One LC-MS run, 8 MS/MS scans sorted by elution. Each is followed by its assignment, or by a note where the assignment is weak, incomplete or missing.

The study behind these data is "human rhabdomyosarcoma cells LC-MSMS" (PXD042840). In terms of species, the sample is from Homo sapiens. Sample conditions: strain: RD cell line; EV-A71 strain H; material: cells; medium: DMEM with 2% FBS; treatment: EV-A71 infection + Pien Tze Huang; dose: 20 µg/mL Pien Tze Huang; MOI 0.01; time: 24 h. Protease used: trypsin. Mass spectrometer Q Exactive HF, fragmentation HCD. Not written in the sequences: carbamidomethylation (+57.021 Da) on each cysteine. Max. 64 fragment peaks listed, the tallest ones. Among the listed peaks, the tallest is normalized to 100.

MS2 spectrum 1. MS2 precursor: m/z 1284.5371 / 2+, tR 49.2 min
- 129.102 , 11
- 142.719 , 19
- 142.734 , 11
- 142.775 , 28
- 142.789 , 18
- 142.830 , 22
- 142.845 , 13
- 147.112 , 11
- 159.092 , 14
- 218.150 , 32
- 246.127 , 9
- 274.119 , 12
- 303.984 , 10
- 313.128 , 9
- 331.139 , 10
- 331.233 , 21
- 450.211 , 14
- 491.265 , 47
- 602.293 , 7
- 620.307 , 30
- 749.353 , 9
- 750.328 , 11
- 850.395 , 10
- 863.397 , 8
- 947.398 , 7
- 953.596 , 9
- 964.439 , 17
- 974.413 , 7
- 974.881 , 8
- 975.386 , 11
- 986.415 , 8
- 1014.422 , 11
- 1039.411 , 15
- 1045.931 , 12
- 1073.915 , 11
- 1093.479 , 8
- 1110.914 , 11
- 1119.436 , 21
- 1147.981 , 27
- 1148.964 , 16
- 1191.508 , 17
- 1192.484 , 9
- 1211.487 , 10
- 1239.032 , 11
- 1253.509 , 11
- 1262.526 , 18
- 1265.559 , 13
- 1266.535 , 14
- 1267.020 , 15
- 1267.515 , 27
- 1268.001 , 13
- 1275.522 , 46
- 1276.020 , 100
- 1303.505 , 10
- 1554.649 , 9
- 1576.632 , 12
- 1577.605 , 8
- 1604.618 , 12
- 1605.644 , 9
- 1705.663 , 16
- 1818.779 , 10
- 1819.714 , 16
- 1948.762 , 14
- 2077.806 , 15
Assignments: 147.112 -> y1 +K | 218.150 -> y2 +A | 331.233 -> y3 +I | 491.265 -> y4 +C | 620.307 -> y5 +E | 749.353 -> y6 +E | 850.395 -> y7 +T | 964.439 -> y8 +N | 1093.479 -> y9 +E | 1265.559 -> y11 +TA | 1576.632 -> y13 +CE[+21.9819] | 1705.663 -> y14 +E | 1818.779 -> y15 +I | 1045.931 -> y19²⁺ | 1147.981 -> y21²⁺ +GF | 1191.508 -> y22²⁺ +S | 274.119 -> b2 +WS | 331.139 -> b3 +G | 750.328 -> b8 | 863.397 -> b9 +I | 1303.505 -> b12 +ECE[+21.9819] | 1604.618 -> b15 +TAE | 1819.714 -> b17 +NT | 1948.762 -> b18 +E | 2077.806 -> b19 +E | 129.102 -> y1-H2O | 602.293 -> y5-H2O | 947.398 -> y8-NH3 | 313.128 -> b3-H2O | 246.127 -> a2 | 1275.522 -> p-H2O²⁺ | 1276.020 -> p-NH3²⁺ | 159.092 -> immonium W
Likeliest peptide: WSGFSGGAIECETAENTEECIAK with a sodium ion in place of a proton (+21.982 Da); the site is not settled
ID confidence: fairly high

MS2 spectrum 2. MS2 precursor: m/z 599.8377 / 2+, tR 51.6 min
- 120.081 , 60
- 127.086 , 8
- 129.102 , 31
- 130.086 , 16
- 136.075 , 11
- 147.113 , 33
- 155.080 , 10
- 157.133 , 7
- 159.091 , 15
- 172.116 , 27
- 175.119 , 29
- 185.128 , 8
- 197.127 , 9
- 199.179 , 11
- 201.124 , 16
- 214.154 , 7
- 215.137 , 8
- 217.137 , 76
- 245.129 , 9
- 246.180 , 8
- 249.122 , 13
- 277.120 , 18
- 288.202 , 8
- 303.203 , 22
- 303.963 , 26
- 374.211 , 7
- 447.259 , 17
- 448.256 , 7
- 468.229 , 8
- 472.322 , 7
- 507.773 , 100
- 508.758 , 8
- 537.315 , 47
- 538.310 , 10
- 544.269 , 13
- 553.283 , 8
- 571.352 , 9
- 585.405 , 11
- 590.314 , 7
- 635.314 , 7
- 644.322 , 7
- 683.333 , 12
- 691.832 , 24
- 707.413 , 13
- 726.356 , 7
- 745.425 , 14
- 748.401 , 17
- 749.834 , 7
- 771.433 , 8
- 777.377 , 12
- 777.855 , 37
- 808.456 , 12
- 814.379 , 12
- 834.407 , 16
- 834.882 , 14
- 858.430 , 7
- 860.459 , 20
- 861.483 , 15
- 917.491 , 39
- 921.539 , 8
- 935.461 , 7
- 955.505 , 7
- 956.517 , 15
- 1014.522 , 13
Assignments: 175.119 -> y1 +R | 288.202 -> y2 +L | 472.322 -> y4 +AI | 585.405 -> y5 +L | 745.425 -> y6 +C | 860.459 -> y7 +N[+0.9840] | 917.491 -> y8 +G | 1014.522 -> y9 +P | 507.773 -> y9²⁺ | 185.128 -> b2 +LA | 157.133 -> a2
Likeliest peptide: LAPGN[+0.9840]CLAILR
ID confidence: high

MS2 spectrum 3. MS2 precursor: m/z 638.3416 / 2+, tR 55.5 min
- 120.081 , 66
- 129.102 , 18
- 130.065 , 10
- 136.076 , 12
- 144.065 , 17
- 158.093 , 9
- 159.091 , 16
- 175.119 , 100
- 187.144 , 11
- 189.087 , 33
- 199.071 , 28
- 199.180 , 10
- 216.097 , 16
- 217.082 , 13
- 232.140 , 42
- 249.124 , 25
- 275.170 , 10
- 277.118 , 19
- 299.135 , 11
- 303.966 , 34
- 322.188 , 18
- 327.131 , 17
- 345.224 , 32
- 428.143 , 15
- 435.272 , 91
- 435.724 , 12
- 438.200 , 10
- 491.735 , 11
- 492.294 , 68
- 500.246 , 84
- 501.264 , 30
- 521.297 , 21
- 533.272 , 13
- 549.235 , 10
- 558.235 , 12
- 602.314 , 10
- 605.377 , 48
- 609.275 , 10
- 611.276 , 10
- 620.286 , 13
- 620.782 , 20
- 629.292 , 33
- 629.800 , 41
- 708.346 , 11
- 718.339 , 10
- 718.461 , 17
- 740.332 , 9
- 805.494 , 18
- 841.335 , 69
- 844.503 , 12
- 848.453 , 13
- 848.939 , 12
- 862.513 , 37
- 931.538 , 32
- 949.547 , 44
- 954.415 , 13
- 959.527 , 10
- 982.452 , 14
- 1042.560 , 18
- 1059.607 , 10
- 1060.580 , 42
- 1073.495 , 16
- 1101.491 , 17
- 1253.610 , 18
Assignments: 175.119 -> y1 +R | 232.140 -> y2 +G | 345.224 -> y3 +I | 492.294 -> y4 +F | 605.377 -> y5 +L | 718.461 -> y6 +L | 805.494 -> y7 +S | 862.513 -> y8 +G | 931.538 -> y9 +S[-18.0106] | 217.082 -> b2 +DT | 158.093 -> y1-NH3 | 844.503 -> y8-H2O | 1042.560 -> y10-NH3 | 521.297 -> y10-H2O²⁺ | 199.071 -> b2-H2O | 327.131 -> b3-H2O | 189.087 -> a2 | 299.135 -> TQS[-18.0106] internal | 120.081 -> immonium F
Likeliest peptide: DTQS[-18.0106]GSLLFIGR
ID confidence: very low
Runners-up: DT[-18.0106]QSGSLLFIGR (very low); D[-18.0106]TQSGSLLFIGR (very low)

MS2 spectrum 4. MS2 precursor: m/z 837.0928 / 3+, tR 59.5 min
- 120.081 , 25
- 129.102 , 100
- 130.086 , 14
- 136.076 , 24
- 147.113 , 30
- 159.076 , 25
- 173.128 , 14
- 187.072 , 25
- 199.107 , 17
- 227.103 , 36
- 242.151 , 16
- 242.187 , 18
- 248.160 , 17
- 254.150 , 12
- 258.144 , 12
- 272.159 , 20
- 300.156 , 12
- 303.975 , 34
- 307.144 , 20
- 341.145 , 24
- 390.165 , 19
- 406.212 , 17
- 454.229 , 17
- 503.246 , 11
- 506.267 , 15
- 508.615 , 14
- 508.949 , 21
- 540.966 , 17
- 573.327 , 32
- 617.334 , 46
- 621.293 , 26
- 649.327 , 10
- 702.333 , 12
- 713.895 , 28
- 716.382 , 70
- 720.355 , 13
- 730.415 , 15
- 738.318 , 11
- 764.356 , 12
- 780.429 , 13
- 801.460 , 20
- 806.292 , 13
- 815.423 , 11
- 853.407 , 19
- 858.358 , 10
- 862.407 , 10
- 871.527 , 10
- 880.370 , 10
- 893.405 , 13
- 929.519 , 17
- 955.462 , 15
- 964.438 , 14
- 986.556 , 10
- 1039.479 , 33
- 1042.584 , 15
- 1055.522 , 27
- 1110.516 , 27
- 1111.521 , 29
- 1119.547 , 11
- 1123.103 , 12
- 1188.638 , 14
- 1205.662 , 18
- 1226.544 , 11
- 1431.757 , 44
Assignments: 147.113 -> y1 +K | 248.160 -> y2 +T | 573.327 -> y5 +PEV | 871.527 -> y8 +GKL | 986.556 -> y9 +D | 1188.638 -> y11 +TT | 955.462 -> y17²⁺ | 1055.522 -> y19²⁺ +SI | 1119.547 -> y20²⁺ +Q | 159.076 -> b2 +SA | 272.159 -> b3 +L | 129.102 -> y1-H2O | 130.086 -> y1-NH3 | 254.150 -> b3-H2O
Likeliest peptide: SALQSINEWAAQTTDGKLPEVTK + a sodium ion in place of a proton (+21.982 Da) (site open)
ID confidence: low

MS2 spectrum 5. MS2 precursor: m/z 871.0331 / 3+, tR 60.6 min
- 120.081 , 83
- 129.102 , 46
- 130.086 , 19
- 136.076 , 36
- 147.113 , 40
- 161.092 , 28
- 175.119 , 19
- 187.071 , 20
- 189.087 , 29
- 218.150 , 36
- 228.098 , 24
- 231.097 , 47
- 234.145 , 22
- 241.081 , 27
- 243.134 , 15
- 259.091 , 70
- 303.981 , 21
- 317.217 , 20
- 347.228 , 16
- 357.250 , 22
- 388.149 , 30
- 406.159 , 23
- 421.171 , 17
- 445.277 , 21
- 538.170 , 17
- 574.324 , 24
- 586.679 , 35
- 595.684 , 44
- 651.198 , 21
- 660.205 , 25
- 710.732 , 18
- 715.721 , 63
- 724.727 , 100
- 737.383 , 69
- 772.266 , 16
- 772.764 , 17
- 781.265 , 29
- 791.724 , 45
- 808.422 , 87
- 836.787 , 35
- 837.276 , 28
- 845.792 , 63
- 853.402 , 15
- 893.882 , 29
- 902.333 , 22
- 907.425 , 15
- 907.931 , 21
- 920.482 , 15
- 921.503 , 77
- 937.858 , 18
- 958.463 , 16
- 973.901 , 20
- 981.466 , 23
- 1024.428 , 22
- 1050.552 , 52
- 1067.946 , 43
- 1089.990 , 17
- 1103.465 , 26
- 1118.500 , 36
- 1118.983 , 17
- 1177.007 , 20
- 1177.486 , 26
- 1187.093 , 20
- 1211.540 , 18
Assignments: 147.113 -> y1 +K | 218.150 -> y2 +A | 317.217 -> y3 +V | 445.277 -> y4 +Q | 574.324 -> y5 +E | 737.383 -> y6 +Y | 808.422 -> y7 +A | 921.503 -> y8 +L | 1050.552 -> y9 +E | 893.882 -> y15²⁺ | 973.901 -> y16²⁺ +C | 1024.428 -> y17²⁺ +T | 1067.946 -> y18²⁺ +S | 1103.465 -> y19²⁺ +A | 1177.007 -> y20²⁺ +F | 259.091 -> b2 +EE | 406.159 -> b3 +F | 129.102 -> y1-H2O | 130.086 -> y1-NH3 | 241.081 -> b2-H2O | 388.149 -> b3-H2O | 231.097 -> a2 | 161.092 -> ST-CO internal | 189.087 -> ST internal | 243.134 -> EI internal | 421.171 -> YEQ internal | 120.081 -> immonium F | 136.076 -> immonium Y
Likeliest peptide: EEFASTCPDDEEIELAYEQVAK with a calcium ion in place of two protons (+37.947 Da) (unlocalised)
ID confidence: fairly high

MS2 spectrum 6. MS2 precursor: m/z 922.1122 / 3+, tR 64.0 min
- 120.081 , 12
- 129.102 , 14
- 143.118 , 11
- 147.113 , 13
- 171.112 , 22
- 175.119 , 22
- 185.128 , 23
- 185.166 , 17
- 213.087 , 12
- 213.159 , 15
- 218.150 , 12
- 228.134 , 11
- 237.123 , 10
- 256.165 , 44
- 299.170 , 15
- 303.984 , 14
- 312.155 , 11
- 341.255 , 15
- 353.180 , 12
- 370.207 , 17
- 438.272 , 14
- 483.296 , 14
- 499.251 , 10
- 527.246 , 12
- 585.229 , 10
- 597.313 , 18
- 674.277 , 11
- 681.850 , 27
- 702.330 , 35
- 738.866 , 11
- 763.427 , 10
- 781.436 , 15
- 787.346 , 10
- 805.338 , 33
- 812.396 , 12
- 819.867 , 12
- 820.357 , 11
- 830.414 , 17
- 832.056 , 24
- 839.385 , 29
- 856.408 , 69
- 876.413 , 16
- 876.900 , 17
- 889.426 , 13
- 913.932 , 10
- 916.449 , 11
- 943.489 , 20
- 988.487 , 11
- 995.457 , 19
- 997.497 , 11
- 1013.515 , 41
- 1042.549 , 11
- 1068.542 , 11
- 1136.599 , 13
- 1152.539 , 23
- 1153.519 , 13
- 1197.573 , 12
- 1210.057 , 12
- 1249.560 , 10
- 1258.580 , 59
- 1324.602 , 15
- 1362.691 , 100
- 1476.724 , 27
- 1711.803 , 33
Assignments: 147.113 -> y1 +K | 218.150 -> y2 +A | 702.330 -> y6 | 1013.515 -> y9 +PTI | 876.900 -> y16²⁺ | 171.112 -> b2 +VA | 819.867 -> b15²⁺ | 876.413 -> b16²⁺ +L | 129.102 -> y1-H2O | 839.385 -> y15-H2O²⁺ | 1324.602 -> y24-NH3²⁺ | 143.118 -> a2
Likeliest peptide: VATPVDWKDGDSVMVLPTIPEEEAK with a calcium ion in place of two protons (+37.947 Da) (unlocalised)
ID confidence: low

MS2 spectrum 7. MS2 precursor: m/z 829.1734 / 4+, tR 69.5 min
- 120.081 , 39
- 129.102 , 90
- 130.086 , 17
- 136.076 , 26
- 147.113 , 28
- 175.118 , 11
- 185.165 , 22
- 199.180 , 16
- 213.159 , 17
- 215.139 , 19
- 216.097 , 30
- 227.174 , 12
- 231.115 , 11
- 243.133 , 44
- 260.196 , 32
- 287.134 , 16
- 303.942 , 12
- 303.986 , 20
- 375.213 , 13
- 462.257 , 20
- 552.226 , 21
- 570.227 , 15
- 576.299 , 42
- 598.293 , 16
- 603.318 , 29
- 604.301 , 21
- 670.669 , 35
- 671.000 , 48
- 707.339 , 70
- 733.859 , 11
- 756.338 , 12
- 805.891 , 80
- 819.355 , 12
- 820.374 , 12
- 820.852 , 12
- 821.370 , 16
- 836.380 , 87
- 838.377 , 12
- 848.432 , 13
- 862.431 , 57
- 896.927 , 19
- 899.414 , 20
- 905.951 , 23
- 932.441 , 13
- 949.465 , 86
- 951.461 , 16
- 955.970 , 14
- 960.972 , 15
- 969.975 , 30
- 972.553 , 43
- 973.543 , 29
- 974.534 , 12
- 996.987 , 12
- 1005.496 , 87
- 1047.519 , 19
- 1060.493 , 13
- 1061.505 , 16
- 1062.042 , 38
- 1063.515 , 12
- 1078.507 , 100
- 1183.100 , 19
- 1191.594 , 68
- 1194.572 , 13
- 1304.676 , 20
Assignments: 147.113 -> y1 +K | 260.196 -> y2 +L | 462.257 -> y4 +SD | 576.299 -> y5 +N | 707.339 -> y6 +M | 836.380 -> y7 +E | 949.465 -> y8 +L | 1078.507 -> y9 +E | 1191.594 -> y10 +L | 1304.676 -> y11 +L | 213.159 -> b2 +IV | 733.859 -> b13²⁺ | 805.891 -> b15²⁺ +SG | 862.431 -> b16²⁺ +I | 905.951 -> b17²⁺ +S | 604.301 -> b17³⁺ | 969.975 -> b18²⁺ +Q | 1005.496 -> b19²⁺ +A | 670.669 -> b19³⁺ | 1062.042 -> b20²⁺ +L | 1183.100 -> b22²⁺ +LE | 951.461 -> b26³⁺ | 129.102 -> y1-H2O | 130.086 -> y1-NH3 | 819.355 -> y7-NH3 | 932.441 -> y8-NH3 | 1060.493 -> y9-H2O | 960.972 -> b18-H2O²⁺ | 996.987 -> b19-NH3²⁺ | 185.165 -> a2 | 199.180 -> LL-CO internal | 215.139 -> LE-CO internal | 216.097 -> SQ internal | 227.174 -> LL internal | 243.133 -> LE internal | 287.134 -> SQA internal | 120.081 -> immonium F | 671.000 -> b19³⁺ isotope | 1061.505 -> y9-H2O isotope
Likeliest peptide: IVKPN[-17.0265]GEKPDEFESGISQALLELEMNSDLK
ID confidence: medium

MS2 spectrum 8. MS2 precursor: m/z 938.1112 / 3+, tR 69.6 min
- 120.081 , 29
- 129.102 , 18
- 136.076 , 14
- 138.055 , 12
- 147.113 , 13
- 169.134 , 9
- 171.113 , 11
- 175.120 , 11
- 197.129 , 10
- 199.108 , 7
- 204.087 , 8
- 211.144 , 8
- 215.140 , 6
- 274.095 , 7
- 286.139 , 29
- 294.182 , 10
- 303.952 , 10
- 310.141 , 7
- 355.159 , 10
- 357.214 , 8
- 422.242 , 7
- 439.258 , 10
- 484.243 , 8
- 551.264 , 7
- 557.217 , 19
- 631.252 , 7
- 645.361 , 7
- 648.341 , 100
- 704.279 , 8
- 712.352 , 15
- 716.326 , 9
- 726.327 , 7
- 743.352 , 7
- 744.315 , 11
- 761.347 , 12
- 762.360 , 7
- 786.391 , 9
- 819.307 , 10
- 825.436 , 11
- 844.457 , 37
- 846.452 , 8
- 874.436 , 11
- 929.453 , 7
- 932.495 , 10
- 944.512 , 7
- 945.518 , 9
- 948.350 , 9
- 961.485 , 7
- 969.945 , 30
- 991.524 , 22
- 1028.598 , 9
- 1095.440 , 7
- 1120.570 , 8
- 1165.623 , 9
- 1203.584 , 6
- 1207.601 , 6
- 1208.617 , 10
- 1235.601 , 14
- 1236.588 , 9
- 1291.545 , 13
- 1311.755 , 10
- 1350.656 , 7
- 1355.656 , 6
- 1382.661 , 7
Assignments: 147.113 -> y1 +K | 294.182 -> y2 +F | 422.242 -> y3 +Q | 648.341 -> y5 +PE | 844.457 -> y7 +PV | 991.524 -> y8 +F | 1120.570 -> y9 +E | 1235.601 -> y10 +N[+0.9840] | 1382.661 -> y11 +F | 969.945 -> y17²⁺ | 761.347 -> b7 | 874.436 -> b8 +I | 129.102 -> y1-H2O | 743.352 -> b7-H2O | 744.315 -> b7-NH3 | 169.134 -> PV-CO internal | 171.113 -> PT-CO internal | 197.129 -> PV internal | 199.108 -> PT internal | 211.144 -> IP internal | 355.159 -> PEQ internal | 557.217 -> PTEGGD internal | 120.081 -> immonium F
Likeliest peptide: SSEMNVLIPTEGGDFN[+0.9840]EFPVPEQFK
ID confidence: fairly high